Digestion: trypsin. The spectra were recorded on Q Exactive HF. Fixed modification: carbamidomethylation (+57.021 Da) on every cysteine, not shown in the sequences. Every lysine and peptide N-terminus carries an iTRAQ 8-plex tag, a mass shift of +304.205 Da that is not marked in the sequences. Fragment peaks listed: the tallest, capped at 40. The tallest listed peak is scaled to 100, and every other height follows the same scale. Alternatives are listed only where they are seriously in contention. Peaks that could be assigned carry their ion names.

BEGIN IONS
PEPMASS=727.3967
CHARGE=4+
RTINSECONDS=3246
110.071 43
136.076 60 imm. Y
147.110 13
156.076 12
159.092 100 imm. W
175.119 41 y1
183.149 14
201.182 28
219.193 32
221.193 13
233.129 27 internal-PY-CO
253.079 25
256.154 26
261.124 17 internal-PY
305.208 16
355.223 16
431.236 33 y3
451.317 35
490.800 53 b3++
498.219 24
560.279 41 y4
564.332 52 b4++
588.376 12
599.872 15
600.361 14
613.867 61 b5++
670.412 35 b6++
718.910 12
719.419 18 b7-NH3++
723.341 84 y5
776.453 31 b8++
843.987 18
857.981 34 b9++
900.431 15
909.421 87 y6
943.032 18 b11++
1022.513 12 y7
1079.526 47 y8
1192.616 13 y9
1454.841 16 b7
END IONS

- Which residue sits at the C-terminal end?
  Arginine, written R.

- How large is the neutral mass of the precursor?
  That works out to 2905.558 Da: (m/z − 1.00728) × 4.

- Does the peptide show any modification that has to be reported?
  No.

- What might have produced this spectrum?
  {"KQDFVLDPYLGLWYEQQR": "99%"}